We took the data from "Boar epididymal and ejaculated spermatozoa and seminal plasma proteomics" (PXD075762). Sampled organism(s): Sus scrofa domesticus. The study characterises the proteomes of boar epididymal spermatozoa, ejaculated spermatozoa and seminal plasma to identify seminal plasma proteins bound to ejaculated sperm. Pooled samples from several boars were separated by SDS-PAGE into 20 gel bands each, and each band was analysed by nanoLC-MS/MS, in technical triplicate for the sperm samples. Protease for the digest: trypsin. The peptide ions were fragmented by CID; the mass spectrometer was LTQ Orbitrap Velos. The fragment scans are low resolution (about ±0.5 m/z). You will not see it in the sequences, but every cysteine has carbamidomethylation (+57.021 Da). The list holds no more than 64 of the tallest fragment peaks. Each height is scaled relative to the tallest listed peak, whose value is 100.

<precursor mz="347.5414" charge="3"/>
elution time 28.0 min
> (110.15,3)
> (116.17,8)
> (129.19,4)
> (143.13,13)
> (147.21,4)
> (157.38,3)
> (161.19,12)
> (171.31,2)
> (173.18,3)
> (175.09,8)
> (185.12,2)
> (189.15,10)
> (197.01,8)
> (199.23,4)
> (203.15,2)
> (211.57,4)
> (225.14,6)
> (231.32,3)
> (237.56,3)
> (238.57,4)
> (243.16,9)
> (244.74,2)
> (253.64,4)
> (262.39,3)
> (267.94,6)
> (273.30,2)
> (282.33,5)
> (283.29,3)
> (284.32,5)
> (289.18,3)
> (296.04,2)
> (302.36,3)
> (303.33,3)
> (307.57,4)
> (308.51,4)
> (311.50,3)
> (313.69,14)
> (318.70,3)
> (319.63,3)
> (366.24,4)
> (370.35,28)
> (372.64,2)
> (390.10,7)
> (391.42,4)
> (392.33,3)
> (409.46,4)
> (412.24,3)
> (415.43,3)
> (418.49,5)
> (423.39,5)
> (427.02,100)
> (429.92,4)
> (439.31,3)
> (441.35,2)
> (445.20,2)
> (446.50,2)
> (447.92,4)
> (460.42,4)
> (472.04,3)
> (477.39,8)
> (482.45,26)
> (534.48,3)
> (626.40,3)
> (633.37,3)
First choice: STILHQLTK
Match confidence: almost certain, 99%
Precursor mass error: -0.2 ppm | Matched intensity: 43% | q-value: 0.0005 | Protein match: Leucine zipper protein 2 (LUZP2, A0A8D0WZU1) | Position in protein: 39-47
Identified fragments: 110.15 Imm-H, 147.21 y1, 161.19 a2, 189.15 b2, 313.69 y5^2, 370.35 y6^2, 427.02 y7^2, 477.39 y8^2, 626.40 y5